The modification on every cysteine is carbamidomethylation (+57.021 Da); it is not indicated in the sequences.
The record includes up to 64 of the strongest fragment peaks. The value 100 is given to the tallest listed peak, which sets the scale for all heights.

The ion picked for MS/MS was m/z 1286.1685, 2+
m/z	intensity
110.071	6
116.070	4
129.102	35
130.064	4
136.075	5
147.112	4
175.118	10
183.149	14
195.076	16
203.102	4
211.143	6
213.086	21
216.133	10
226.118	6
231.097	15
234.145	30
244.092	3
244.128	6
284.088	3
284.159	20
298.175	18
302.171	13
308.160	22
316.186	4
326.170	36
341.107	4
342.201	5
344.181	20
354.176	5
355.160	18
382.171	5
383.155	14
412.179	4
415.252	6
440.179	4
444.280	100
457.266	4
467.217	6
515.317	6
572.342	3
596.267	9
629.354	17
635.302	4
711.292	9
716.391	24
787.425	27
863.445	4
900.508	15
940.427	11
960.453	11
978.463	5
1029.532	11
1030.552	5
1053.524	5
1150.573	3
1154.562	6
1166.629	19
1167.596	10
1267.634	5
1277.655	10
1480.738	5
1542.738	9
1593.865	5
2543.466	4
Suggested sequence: [Acetyl]-STLIDKYDLSNLHEIASGGAPLSK [probable, 85%]
Mods: acetylation on the N-terminus; Calculated mass: 2570.3228 Da; Precursor mass error: -0.1 ppm; Intensity explained: 66%; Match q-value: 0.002; Measured neutral mass: 2570.322 Da; Residues the ladder does not order: S1-T2, D5-Y7, L9-L12, H13-E14, P21-L22
Labelled peaks:
y1 147.112
y2 234.145
y4 444.280
y5 515.317
y6 572.342
y7 629.354
y8 716.391
y9 787.425
y10 900.508
y12 1166.629
y16 1593.865
b2 231.097
b3 344.181
b4 457.266
b7 863.445
b8 978.463
y1-H2O 129.102
y2-H2O 216.133
b2-H2O 213.086
b3-H2O 326.170
b8-H2O 960.453
a2 203.102
a3 316.186
prec-NH3++ 1277.655
int. PL-CO 183.149
int. PL 211.143
int. GAP 226.118
int. DK 244.128
int. PLS 298.175
int. LID 342.201
H immonium 110.071
Y immonium 136.075

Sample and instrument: The peptides result from digestion with trypsin. Fragment spectra were generated by HCD and measured on Q Exactive.